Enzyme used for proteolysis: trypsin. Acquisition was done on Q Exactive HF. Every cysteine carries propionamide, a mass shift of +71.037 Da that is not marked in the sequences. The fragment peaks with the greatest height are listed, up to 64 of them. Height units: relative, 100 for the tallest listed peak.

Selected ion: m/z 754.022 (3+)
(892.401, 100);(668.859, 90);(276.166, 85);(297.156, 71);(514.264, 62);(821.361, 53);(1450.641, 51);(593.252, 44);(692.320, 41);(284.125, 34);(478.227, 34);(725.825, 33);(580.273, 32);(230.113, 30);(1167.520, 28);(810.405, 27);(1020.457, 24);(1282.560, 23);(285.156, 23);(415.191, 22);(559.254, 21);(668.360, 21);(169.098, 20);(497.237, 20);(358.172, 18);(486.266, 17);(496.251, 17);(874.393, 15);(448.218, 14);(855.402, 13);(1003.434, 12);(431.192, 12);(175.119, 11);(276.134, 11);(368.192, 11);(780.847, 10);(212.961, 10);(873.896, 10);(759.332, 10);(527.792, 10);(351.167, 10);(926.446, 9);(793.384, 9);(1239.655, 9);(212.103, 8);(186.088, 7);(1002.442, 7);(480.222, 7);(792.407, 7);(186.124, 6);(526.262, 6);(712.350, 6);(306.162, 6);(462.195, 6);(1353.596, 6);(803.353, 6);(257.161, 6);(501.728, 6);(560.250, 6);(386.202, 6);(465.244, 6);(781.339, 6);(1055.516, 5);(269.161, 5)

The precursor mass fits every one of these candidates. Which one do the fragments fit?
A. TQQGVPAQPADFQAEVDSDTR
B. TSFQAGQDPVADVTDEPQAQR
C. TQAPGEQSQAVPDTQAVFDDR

Best fit: A

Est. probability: 99%
Peaks accounted for: [(169.098, "internal PA"), (175.119, "y1"), (186.088, "internal QG"), (212.103, "b2-H2O"), (230.113, "b2"), (276.134, "internal FQ"), (276.166, "y2"), (284.125, "internal PAD"), (285.156, "internal QGV"), (297.156, "internal PAQ"), (358.172, "b3"), (368.192, "internal AQPA"), (415.191, "b4"), (431.192, "internal PADF"), (462.195, "internal ADFQ"), (465.244, "internal PAQPA"), (478.227, "y4"), (486.266, "a5"), (496.251, "b5-H2O"), (497.237, "b5-NH3"), (501.728, "y9-H2O 2+"), (514.264, "b5"), (559.254, "internal PADFQ"), (580.273, "internal PAQPAD"), (593.252, "y5"), (692.320, "y6"), (725.825, "y13 2+"), (780.847, "y14-H2O 2+"), (781.339, "y14-NH3 2+"), (792.407, "b8-H2O"), (793.384, "b8-NH3"), (803.353, "y7-H2O"), (810.405, "b8"), (821.361, "y7"), (873.896, "y16 2+"), (874.393, "y8-H2O"), (892.401, "y8"), (1002.442, "y9-H2O"), (1003.434, "y9-NH3"), (1020.457, "y9"), (1167.520, "y10"), (1282.560, "y11"), (1353.596, "y12"), (1450.641, "y13")]